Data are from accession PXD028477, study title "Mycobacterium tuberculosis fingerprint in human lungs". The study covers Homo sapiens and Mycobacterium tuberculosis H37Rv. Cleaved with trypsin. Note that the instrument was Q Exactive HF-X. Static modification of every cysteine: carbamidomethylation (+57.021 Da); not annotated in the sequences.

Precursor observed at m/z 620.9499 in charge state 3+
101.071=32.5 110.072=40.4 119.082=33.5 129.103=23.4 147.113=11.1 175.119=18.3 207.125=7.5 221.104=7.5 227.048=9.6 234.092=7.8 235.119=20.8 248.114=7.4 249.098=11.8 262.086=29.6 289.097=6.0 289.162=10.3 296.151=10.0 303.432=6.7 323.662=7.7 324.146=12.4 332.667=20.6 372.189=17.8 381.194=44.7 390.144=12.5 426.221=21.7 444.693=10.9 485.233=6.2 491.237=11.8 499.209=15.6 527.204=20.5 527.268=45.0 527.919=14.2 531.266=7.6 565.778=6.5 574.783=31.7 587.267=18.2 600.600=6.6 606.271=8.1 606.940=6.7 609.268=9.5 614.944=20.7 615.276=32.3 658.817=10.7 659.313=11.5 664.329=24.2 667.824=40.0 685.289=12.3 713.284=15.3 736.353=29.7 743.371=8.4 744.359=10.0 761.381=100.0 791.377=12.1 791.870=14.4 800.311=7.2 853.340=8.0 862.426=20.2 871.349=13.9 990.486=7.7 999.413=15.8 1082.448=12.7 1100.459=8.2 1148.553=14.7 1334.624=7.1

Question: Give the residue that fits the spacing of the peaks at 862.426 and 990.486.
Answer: With a residue mass of 128.059, glutamine (Q) matches the gap of 128.060.

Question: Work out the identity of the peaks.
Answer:
m/z 101.071: imm(Q)
m/z 110.072: imm(H)
m/z 175.119: y1+
m/z 207.125: PH-CO internal
m/z 234.092: a2+
m/z 235.119: PH internal
m/z 262.086: b2+
m/z 289.097: CQ internal
m/z 289.162: y2+
m/z 296.151: HW-CO internal
m/z 323.662: y5-H2O++
m/z 324.146: HW internal
m/z 332.667: y5++
m/z 372.189: y6-H2O++
m/z 381.194: y6++
m/z 390.144: b3+
m/z 426.221: y3+
m/z 491.237: y12+++
m/z 499.209: a4+
m/z 527.204: b4+
m/z 527.268: y4+
m/z 531.266: y9++
m/z 565.778: y10-H2O++
m/z 574.783: y10++
m/z 587.267: y14+++
m/z 614.944: precursor-H2O+++
m/z 615.276: precursor-NH3+++
m/z 658.817: y11-H2O++
m/z 659.313: y11-NH3++
m/z 664.329: y5+
m/z 667.824: y11++
m/z 685.289: a5+
m/z 713.284: b5+
m/z 736.353: y12++
m/z 743.371: y6-H2O+
m/z 744.359: y6-NH3+
m/z 761.381: y6+
m/z 791.377: y13-H2O++
m/z 791.870: y13-NH3++
m/z 800.311: b6+
m/z 853.340: b7-H2O+
m/z 862.426: y7+
m/z 871.349: b7+
m/z 990.486: y8+
m/z 999.413: b8+
m/z 1082.448: b9-H2O+
m/z 1100.459: b9+
m/z 1148.553: y10+
m/z 1334.624: y11+

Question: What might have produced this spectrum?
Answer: TCQHWSAQTPHTHNR
Match confidence: 99%